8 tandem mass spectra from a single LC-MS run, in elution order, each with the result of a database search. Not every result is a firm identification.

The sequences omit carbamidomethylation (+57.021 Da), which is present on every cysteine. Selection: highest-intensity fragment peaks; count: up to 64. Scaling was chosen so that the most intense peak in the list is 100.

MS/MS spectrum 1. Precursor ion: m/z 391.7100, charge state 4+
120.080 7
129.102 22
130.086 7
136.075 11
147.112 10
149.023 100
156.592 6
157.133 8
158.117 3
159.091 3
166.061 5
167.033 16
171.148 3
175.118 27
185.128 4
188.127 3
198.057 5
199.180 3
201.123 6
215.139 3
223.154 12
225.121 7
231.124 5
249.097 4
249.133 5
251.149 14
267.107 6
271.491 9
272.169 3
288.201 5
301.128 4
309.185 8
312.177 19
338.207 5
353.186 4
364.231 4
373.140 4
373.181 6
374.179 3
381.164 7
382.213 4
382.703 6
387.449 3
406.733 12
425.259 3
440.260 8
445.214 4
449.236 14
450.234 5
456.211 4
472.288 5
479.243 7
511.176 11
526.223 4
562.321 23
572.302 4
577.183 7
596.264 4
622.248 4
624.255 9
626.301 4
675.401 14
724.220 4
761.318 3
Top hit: KHEEDLHILHHR 90%
Calculated monoisotopic mass: 1562.8066 Da
Backbone bonds with an ion: 8 of 11
Taxon: Homo sapiens
Observed mass: 1562.811 Da
Annotation:
120.080 7 ?
129.102 22 ?
130.086 7 ?
136.075 11 ?
147.112 10 ?
149.023 100 ?
156.592 6 y_2(2+)
157.133 8 ?
158.117 3 ?
159.091 3 ?
166.061 5 ?
167.033 16 ?
171.148 3 ?
175.118 27 y_1
185.128 4 ?
188.127 3 ?
198.057 5 ?
199.180 3 ?
201.123 6 ?
215.139 3 ?
223.154 12 ?
225.121 7 y_3(2+)
231.124 5 ?
249.097 4 ?
249.133 5 b_2-NH3
251.149 14 ?
267.107 6 ?
271.491 9 y_6(3+)
272.169 3 ?
288.201 5 ?
301.128 4 ?
309.185 8 y_7(3+)
312.177 19 y_2
338.207 5 y_5(2+)
353.186 4 ?
364.231 4 internal LHI
373.140 4 ?
373.181 6 ?
374.179 3 ?
381.164 7 ?
382.213 4 ?
382.703 6 ?
387.449 3 prec-NH3(4+)
406.733 12 y_6(2+)
425.259 3 ?
440.260 8 ?
445.214 4 b_7(2+)
449.236 14 y_3
450.234 5 ?
456.211 4 ?
472.288 5 ?
479.243 7 y_11(3+)
511.176 11 internal HEED
526.223 4 ?
562.321 23 y_4
572.302 4 ?
577.183 7 ?
596.264 4 ?
622.248 4 b_5-NH3
624.255 9 ?
626.301 4 ?
675.401 14 y_5
724.220 4 ?
761.318 3 ?

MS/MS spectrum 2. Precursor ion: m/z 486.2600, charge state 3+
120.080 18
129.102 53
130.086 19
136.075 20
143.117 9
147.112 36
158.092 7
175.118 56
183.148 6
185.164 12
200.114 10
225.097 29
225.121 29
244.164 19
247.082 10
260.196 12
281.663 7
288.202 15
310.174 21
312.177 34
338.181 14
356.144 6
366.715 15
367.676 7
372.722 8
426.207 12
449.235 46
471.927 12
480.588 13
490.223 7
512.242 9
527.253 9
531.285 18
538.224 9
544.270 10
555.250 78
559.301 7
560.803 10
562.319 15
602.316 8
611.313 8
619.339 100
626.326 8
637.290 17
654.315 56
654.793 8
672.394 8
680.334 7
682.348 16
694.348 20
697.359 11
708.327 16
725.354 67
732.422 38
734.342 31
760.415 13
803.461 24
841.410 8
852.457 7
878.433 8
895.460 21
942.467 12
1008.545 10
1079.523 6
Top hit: (+43.01)-RPEEVALGLHHR 99%
Calculated monoisotopic mass: 1455.7695 Da
Backbone bonds with an ion: 10 of 11
Taxon: Homo sapiens
Observed mass: 1455.758 Da
Annotation:
120.080 18 ?
129.102 53 ?
130.086 19 ?
136.075 20 ?
143.117 9 ?
147.112 36 ?
158.092 7 y_1-NH3
175.118 56 y_1
183.148 6 ?
185.164 12 ?
200.114 10 b_1
225.097 29 ?
225.121 29 y_3(2+)
244.164 19 ?
247.082 10 ?
260.196 12 ?
281.663 7 y_4(2+)
288.202 15 ?
310.174 21 y_5(2+)
312.177 34 y_2
338.181 14 ?
356.144 6 internal PEE
366.715 15 y_6(2+)
367.676 7 ?
372.722 8 ?
426.207 12 b_3
449.235 46 y_3
471.927 12 ?
480.588 13 prec-NH3(3+)
490.223 7 ?
512.242 9 ?
527.253 9 a_4
531.285 18 ?
538.224 9 b_4-NH3
544.270 10 ?
555.250 78 b_4
559.301 7 ?
560.803 10 ?
562.319 15 y_4
602.316 8 y_5-NH3
611.313 8 ?
619.339 100 y_5
626.326 8 a_5
637.290 17 b_5-NH3
654.315 56 b_5
654.793 8 ?
672.394 8 ?
680.334 7 ?
682.348 16 ?
694.348 20 ?
697.359 11 a_6
708.327 16 b_6-NH3
725.354 67 b_6
732.422 38 y_6
734.342 31 ?
760.415 13 ?
803.461 24 y_7
841.410 8 ?
852.457 7 ?
878.433 8 b_8-NH3
895.460 21 b_8
942.467 12 ?
1008.545 10 b_9
1079.523 6 ?

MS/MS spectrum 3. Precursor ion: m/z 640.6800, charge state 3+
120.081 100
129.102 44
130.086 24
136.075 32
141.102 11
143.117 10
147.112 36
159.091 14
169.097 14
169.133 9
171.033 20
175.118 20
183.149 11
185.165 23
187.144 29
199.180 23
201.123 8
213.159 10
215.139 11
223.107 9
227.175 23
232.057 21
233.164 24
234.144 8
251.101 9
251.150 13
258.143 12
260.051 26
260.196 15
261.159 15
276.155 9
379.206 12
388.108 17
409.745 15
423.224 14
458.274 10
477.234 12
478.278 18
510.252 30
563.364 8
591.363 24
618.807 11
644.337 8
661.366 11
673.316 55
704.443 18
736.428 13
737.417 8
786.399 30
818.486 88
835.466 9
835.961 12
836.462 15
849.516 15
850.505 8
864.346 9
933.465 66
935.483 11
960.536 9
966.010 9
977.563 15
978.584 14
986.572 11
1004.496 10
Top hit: VLQHILNPAFLYSFEK isolated at M+1 90%
Calculated monoisotopic mass: 1918.0353 Da
Backbone bonds with an ion: 13 of 15
Taxon: Homo sapiens
Observed mass: 1919.018 Da (M+1 peak)
Annotation:
120.081 100 Imm-F
129.102 44 y_1-H2O
130.086 24 y_1-NH3
136.075 32 Imm-Y
141.102 11 internal PA-CO
143.117 10 ?
147.112 36 y_1
159.091 14 ?
169.097 14 internal PA
169.133 9 ?
171.033 20 ?
175.118 20 ?
183.149 11 ?
185.165 23 a_2
187.144 29 ?
199.180 23 internal IL-CO
201.123 8 ?
213.159 10 b_2
215.139 11 ?
223.107 9 internal YS-CO
227.175 23 internal IL
232.057 21 ?
233.164 24 internal FL-CO
234.144 8 ?
251.101 9 internal YS
251.150 13 internal HI
258.143 12 y_2-H2O
260.051 26 ?
260.196 15 ?
261.159 15 internal FL
276.155 9 y_2
379.206 12 internal LQH
388.108 17 ?
409.745 15 b_7(2+)
423.224 14 y_3
458.274 10 b_8(2+)
477.234 12 ?
478.278 18 b_4
510.252 30 y_4
563.364 8 a_5
591.363 24 b_5
618.807 11 ?
644.337 8 ?
661.366 11 ?
673.316 55 y_5
704.443 18 b_6
736.428 13 ?
737.417 8 ?
786.399 30 y_6
818.486 88 b_7
835.466 9 ?
835.961 12 ?
836.462 15 ?
849.516 15 ?
850.505 8 ?
864.346 9 ?
933.465 66 y_7
935.483 11 ?
960.536 9 ?
966.010 9 ?
977.563 15 ?
978.584 14 ?
986.572 11 b_9
1004.496 10 y_8

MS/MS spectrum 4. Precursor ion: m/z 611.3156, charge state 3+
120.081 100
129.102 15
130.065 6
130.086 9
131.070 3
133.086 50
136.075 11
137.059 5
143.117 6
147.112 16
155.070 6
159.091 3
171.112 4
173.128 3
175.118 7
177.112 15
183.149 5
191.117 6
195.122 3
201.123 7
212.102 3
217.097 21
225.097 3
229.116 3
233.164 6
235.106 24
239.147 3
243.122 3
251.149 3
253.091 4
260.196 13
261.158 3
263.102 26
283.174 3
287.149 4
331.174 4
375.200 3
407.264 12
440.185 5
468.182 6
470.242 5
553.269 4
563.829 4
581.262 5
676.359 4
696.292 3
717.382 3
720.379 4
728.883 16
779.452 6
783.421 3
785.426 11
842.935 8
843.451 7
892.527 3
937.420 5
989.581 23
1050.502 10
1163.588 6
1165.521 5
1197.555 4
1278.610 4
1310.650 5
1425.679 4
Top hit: FDLSQN(+0.98)HPLGMAIFLK 65%; FDLSQ(+0.98)NHPLGMAIFLK 35%
Positional isomers that this scan does not fully resolve.
Taxon: Homo sapiens
Observed mass: 1830.925 Da
Annotation (top candidate):
120.081 100 Imm-F
129.102 15 y_1-H2O
130.065 6 ?
130.086 9 y_1-NH3
131.070 3 ?
133.086 50 ?
136.075 11 ?
137.059 5 ?
143.117 6 internal LG-CO
147.112 16 y_1
155.070 6 ?
159.091 3 ?
171.112 4 internal LG
173.128 3 internal LS-CO
175.118 7 ?
177.112 15 ?
183.149 5 ?
191.117 6 ?
195.122 3 ?
201.123 7 internal LS
212.102 3 ?
217.097 21 ?
225.097 3 internal N(+0.98)H-CO
229.116 3 internal DL
233.164 6 internal IF-CO
235.106 24 a_2
239.147 3 ?
243.122 3 ?
251.149 3 ?
253.091 4 internal N(+0.98)H
260.196 13 y_2
261.158 3 internal IF
263.102 26 b_2
283.174 3 ?
287.149 4 ?
331.174 4 ?
375.200 3 ?
407.264 12 y_3
440.185 5 ?
468.182 6 internal SQN(+0.98)H
470.242 5 internal PLGMA
553.269 4 ?
563.829 4 y_10(2+)
581.262 5 ?
676.359 4 ?
696.292 3 ?
717.382 3 ?
720.379 4 ?
728.883 16 y_13(2+)
779.452 6 y_7
783.421 3 ?
785.426 11 y_14(2+)
842.935 8 y_15(2+)
843.451 7 ?
892.527 3 y_8
937.420 5 ?
989.581 23 y_9
1050.502 10 ?
1163.588 6 ?
1165.521 5 ?
1197.555 4 ?
1278.610 4 ?
1310.650 5 ?
1425.679 4 b_13

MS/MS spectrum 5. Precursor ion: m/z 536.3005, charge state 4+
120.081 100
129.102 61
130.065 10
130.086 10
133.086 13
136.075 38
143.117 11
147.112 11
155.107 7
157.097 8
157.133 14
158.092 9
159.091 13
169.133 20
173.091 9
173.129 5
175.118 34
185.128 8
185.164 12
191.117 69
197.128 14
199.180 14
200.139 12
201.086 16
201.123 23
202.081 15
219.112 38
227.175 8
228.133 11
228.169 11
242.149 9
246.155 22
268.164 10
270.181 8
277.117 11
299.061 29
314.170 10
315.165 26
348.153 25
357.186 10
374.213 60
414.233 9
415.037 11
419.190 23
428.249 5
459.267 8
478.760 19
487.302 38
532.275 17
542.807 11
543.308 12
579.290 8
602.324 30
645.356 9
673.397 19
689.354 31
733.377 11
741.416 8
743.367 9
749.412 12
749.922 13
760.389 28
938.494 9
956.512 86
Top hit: AFEALLSNIVKPVASDIQAR 99%
Calculated monoisotopic mass: 2141.1845 Da
Backbone bonds with an ion: 14 of 19
Taxon: Homo sapiens
Observed mass: 2141.173 Da
Annotation:
120.081 100 Imm-F
129.102 61 ?
130.065 10 ?
130.086 10 ?
133.086 13 ?
136.075 38 ?
143.117 11 ?
147.112 11 ?
155.107 7 ?
157.097 8 ?
157.133 14 internal AL-CO
158.092 9 y_1-NH3
159.091 13 ?
169.133 20 internal PV-CO
173.091 9 internal EA-CO
173.129 5 internal LS-CO
175.118 34 y_1
185.128 8 internal AL
185.164 12 ?
191.117 69 a_2
197.128 14 internal PV
199.180 14 internal LL-CO
200.139 12 internal NI-CO
201.086 16 internal EA
201.123 23 internal LS
202.081 15 internal SN
219.112 38 b_2
227.175 8 internal LL
228.133 11 internal NI
228.169 11 internal VK
242.149 9 internal IQ
246.155 22 y_2
268.164 10 internal PVA
270.181 8 ?
277.117 11 internal FE
299.061 29 ?
314.170 10 internal EAL
315.165 26 internal LSN
348.153 25 b_3
357.186 10 y_3-NH3
374.213 60 y_3
414.233 9 internal SNIV
415.037 11 ?
419.190 23 b_4
428.249 5 internal LLSN
459.267 8 ?
478.760 19 y_9(2+)
487.302 38 y_4
532.275 17 b_5
542.807 11 y_10(2+)
543.308 12 y_10(2+)+i
579.290 8 ?
602.324 30 y_5
645.356 9 b_6
673.397 19 ?
689.354 31 y_6
733.377 11 ?
741.416 8 ?
743.367 9 y_7-NH3
749.412 12 y_14(2+)
749.922 13 ?
760.389 28 y_7
938.494 9 y_9-H2O
956.512 86 y_9

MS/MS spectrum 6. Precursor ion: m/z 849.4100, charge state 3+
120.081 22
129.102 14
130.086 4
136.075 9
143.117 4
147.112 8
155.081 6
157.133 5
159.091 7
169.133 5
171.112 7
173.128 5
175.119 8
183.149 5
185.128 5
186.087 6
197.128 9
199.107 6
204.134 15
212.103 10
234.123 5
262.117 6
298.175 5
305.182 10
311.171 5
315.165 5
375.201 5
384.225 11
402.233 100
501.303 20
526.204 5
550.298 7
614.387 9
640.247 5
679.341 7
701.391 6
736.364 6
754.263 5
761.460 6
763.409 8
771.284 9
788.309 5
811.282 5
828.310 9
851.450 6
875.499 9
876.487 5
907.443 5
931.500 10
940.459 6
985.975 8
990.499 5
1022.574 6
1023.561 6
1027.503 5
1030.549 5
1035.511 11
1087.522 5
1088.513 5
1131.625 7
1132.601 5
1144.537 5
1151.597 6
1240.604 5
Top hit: GQGNWNMGPPGGLQEFNFIVPTGK isolated at M+1 50%; GQGNWNMGPPGGLQ(+0.98)EFNFIVPTGK 35%
Taxon: Homo sapiens
Observed mass: 2545.208 Da (M+1 peak)
Annotation (top candidate):
120.081 22 Imm-F
129.102 14 y_1-H2O
130.086 4 y_1-NH3
136.075 9 ?
143.117 4 internal GL-CO
147.112 8 y_1
155.081 6 internal GP
157.133 5 ?
159.091 7 Imm-W
169.133 5 internal VP-CO
171.112 7 internal GL
173.128 5 ?
175.119 8 ?
183.149 5 ?
185.128 5 ?
186.087 6 b_2
197.128 9 internal VP
199.107 6 internal PT
204.134 15 y_2
212.103 10 internal PGG
234.123 5 internal FN-CO
262.117 6 internal FN
298.175 5 internal VPT
305.182 10 y_3
311.171 5 ?
315.165 5 ?
375.201 5 internal NFI
384.225 11 y_4-H2O
402.233 100 y_4
501.303 20 y_5
526.204 5 b_5-NH3
550.298 7 internal PPGGLQ
614.387 9 y_6
640.247 5 b_6-NH3
679.341 7 ?
701.391 6 ?
736.364 6 ?
754.263 5 ?
761.460 6 y_7
763.409 8 ?
771.284 9 b_7-NH3
788.309 5 b_7
811.282 5 ?
828.310 9 b_8-NH3
851.450 6 ?
875.499 9 y_8
876.487 5 ?
907.443 5 ?
931.500 10 ?
940.459 6 ?
985.975 8 ?
990.499 5 ?
1022.574 6 y_9
1023.561 6 ?
1027.503 5 ?
1030.549 5 ?
1035.511 11 ?
1087.522 5 ?
1088.513 5 ?
1131.625 7 ?
1132.601 5 ?
1144.537 5 ?
1151.597 6 y_10
1240.604 5 ?

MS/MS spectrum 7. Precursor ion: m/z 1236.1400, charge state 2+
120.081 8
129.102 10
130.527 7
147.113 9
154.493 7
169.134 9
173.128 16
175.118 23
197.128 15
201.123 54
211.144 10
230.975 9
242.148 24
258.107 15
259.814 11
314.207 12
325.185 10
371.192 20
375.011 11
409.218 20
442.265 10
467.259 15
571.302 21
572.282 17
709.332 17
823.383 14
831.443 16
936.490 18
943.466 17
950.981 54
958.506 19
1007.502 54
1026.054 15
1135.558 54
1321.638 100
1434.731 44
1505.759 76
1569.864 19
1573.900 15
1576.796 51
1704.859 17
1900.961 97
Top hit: TVLQEPVQAAIWQALNHYAYR 99%
Calculated monoisotopic mass: 2470.2757 Da
Backbone bonds with an ion: 16 of 20
Taxon: Homo sapiens
Observed mass: 2470.265 Da
Annotation:
120.081 8 ?
129.102 10 ?
130.527 7 ?
147.113 9 ?
154.493 7 ?
169.134 9 internal PV-CO
173.128 16 a_2
175.118 23 y_1
197.128 15 internal PV
201.123 54 b_2
211.144 10 ?
230.975 9 ?
242.148 24 internal LQ
258.107 15 internal QE
259.814 11 ?
314.207 12 b_3
325.185 10 internal PVQ
371.192 20 internal LQE
375.011 11 ?
409.218 20 y_3
442.265 10 b_4
467.259 15 internal PVQAA
571.302 21 b_5
572.282 17 y_4
709.332 17 y_5
823.383 14 y_6
831.443 16 ?
936.490 18 ?
943.466 17 ?
950.981 54 y_16(2+)
958.506 19 ?
1007.502 54 y_8
1026.054 15 ?
1135.558 54 y_9
1321.638 100 y_10
1434.731 44 y_11
1505.759 76 y_12
1569.864 19 ?
1573.900 15 ?
1576.796 51 y_13
1704.859 17 y_14
1900.961 97 y_16

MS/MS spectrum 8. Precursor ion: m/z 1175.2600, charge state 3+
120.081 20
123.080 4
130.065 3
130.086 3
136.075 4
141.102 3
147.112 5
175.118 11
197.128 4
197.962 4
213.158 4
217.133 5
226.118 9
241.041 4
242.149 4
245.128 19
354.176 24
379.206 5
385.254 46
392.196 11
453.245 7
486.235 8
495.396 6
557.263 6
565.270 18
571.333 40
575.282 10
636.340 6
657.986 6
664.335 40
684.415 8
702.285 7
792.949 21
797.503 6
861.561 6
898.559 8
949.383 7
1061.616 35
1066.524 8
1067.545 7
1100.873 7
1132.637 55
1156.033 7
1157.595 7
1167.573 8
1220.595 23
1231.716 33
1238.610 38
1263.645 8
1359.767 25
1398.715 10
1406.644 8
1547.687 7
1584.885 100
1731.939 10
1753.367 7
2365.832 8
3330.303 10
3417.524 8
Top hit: IQHADVPSFATAPFFYM(+15.99)PQQVAYTLLWPLR 99%
Calculated monoisotopic mass: 3522.7799 Da
Backbone bonds with an ion: 19 of 29
Taxon: Homo sapiens
Observed mass: 3522.758 Da
Annotation:
120.081 20 Imm-F
123.080 4 ?
130.065 3 ?
130.086 3 ?
136.075 4 Imm-Y
141.102 3 ?
147.112 5 ?
175.118 11 y_1
197.128 4 internal VP
197.962 4 ?
213.158 4 ?
217.133 5 internal PF-CO
226.118 9 internal PQ
241.041 4 ?
242.149 4 b_2
245.128 19 internal PF
354.176 24 internal PQQ
379.206 5 b_3
385.254 46 y_3
392.196 11 internal PFF
453.245 7 internal PQQV
486.235 8 ?
495.396 6 ?
557.263 6 ?
565.270 18 b_5
571.333 40 y_4
575.282 10 b_11-H2O(2+)
636.340 6 a_6
657.986 6 ?
664.335 40 b_6
684.415 8 y_5
702.285 7 ?
792.949 21 y_13(2+)
797.503 6 y_6
861.561 6 ?
898.559 8 y_7
949.383 7 ?
1061.616 35 y_8
1066.524 8 b_10
1067.545 7 ?
1100.873 7 ?
1132.637 55 y_9
1156.033 7 ?
1157.595 7 ?
1167.573 8 b_11
1220.595 23 b_12-H2O
1231.716 33 y_10
1238.610 38 b_12
1263.645 8 ?
1359.767 25 y_11
1398.715 10 ?
1406.644 8 ?
1547.687 7 ?
1584.885 100 y_13
1731.939 10 y_14
1753.367 7 ?
2365.832 8 ?
3330.303 10 ?
3417.524 8 ?

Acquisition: Species: Homo sapiens. Sample details: run type: fraction series; strain: HEK293; material: cells; dose: 1 mg peptide; fraction: 04. Proteolysis: trypsin. Fragmentation mode: HCD.